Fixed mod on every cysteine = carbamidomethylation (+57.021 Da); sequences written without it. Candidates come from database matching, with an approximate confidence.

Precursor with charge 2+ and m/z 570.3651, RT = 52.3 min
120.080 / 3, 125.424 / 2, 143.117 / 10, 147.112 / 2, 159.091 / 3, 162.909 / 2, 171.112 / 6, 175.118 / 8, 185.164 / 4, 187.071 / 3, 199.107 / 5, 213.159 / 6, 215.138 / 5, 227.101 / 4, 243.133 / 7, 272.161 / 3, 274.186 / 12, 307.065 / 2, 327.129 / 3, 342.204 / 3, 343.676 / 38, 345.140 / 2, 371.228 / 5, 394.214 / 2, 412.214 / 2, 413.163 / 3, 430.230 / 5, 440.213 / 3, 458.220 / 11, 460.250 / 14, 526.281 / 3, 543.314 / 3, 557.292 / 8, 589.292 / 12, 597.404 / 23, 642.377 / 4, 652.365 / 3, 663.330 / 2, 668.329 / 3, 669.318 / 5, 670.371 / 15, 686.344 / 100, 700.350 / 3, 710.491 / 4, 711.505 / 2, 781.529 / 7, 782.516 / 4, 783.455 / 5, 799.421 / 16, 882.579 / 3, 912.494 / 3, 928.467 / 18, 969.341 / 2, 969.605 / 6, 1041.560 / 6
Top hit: GLSTAIPLIVR, high, 90%
Modified residues: none
Precursor error: +7.2 ppm
Matched intensity: 20%
Backbone bonds with an ion: 7 of 10
Protein: SNF-related serine/threonine-protein kinase (CELE_ZK524.4, G5EFV2)
Species: Caenorhabditis elegans
Precursor neutral mass: 1138.716 Da
Order not shown by the fragments: G1-L2, P7-I9
Peak labels:
175.118	y1
274.186	y2
597.404	y5
710.491	y6
781.529	y7
882.579	y8
969.605	y9
171.112	b2
430.230	b5
543.314	b6
412.214	b5-H2O
143.117	a2

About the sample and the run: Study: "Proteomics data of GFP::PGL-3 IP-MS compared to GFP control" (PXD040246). Origin (species): Caenorhabditis elegans. Experimental condition: material: embryos; treatment: heat stress (26 °C); extract: GFP-Trap immunoprecipitation. The digesting enzyme was trypsin. Measured on Orbitrap Exploris 480 (HCD).